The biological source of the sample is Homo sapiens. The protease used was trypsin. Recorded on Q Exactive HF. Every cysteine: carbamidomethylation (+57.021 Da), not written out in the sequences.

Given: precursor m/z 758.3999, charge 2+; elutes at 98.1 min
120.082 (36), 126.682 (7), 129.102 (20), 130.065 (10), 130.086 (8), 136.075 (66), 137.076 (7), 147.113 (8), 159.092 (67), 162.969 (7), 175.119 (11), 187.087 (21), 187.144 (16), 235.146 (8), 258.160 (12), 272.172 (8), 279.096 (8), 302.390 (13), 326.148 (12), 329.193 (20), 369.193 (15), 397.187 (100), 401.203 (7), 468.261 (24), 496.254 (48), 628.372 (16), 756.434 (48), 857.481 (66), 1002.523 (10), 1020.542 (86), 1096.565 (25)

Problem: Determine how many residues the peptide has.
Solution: 14 residues.

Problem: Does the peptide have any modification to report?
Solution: Yes, the following: cyclisation to pyroglutamate on the N-terminus.

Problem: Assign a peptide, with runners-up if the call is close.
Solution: (pyro)-QVWVYTGASVLGPR, probability 0.99

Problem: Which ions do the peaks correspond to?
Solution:
| m/z | ion |
|---|---|
| 136.075 | Y immonium |
| 159.092 | W immonium |
| 175.119 | y1 |
| 272.172 | y2 |
| 329.193 | y3 |
| 369.193 | a3 |
| 397.187 | b3 |
| 468.261 | a4 |
| 496.254 | b4 |
| 628.372 | y6 |
| 756.434 | y8 |
| 857.481 | y9 |
| 1002.523 | y10-H2O |
| 1020.542 | y10 |

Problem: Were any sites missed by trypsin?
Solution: Zero missed sites.

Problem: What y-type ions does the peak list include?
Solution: y1, y2, y3, y6, y8, y9 and y10.

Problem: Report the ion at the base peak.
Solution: The ion at m/z 397.187 is b3, corresponding to the first 3 residues (QVW), charge 1+.

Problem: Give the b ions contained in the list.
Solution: b3 and b4.